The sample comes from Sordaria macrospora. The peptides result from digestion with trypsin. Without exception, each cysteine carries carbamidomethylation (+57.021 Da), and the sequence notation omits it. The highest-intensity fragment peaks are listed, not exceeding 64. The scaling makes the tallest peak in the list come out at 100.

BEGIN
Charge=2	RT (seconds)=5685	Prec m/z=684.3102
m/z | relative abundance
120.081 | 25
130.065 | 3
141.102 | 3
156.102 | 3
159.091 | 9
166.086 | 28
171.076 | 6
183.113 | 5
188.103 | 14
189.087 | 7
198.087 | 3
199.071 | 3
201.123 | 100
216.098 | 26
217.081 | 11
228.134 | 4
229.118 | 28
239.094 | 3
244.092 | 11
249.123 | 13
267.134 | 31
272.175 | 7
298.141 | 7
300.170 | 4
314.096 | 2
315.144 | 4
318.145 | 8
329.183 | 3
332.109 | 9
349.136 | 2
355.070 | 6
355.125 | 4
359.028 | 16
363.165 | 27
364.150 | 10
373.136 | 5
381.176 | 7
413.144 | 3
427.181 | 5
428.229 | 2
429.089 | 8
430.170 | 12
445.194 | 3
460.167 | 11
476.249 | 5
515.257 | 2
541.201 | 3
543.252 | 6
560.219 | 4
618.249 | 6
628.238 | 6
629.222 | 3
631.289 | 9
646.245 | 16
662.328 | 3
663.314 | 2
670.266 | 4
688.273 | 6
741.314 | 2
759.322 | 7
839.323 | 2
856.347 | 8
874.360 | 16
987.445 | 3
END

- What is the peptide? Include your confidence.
  1. DLSEDQWINTF: firm

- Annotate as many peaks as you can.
  120.081 -> imm F; 159.091 -> imm W; 166.086 -> y1; 188.103 -> internal NT-CO; 189.087 -> internal SE-CO; 198.087 -> internal NT-H2O; 199.071 -> internal SE-H2O; 201.123 -> a2; 216.098 -> internal NT; 217.081 -> internal SE; 228.134 -> internal IN; 229.118 -> b2; 244.092 -> internal DQ; 249.123 -> y2-H2O; 267.134 -> y2; 272.175 -> internal WI-CO; 298.141 -> b3-H2O; 300.170 -> internal WI; 314.096 -> internal SED-H2O; 315.144 -> internal QW; 329.183 -> internal INT; 332.109 -> internal SED; 355.125 -> internal EDQ-H2O; 363.165 -> y3-H2O; 364.150 -> y3-NH3; 373.136 -> internal EDQ; 381.176 -> y3; 427.181 -> b4-H2O; 428.229 -> internal QWI; 430.170 -> internal DQW; 445.194 -> b4; 460.167 -> internal SEDQ; 476.249 -> y4-H2O; 515.257 -> internal WINT; 543.252 -> internal DQWI; 560.219 -> b5; 662.328 -> y5-H2O; 663.314 -> y5-NH3; 670.266 -> b6-H2O; 688.273 -> b6; 856.347 -> b7-H2O; 874.360 -> b7; 987.445 -> b8

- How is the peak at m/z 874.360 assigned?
  m/z 874.360 corresponds to b7, i.e. the first 7 residues (DLSEDQW), charge 1+.

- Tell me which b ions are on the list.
  b2, b4, b5, b6, b7 and b8.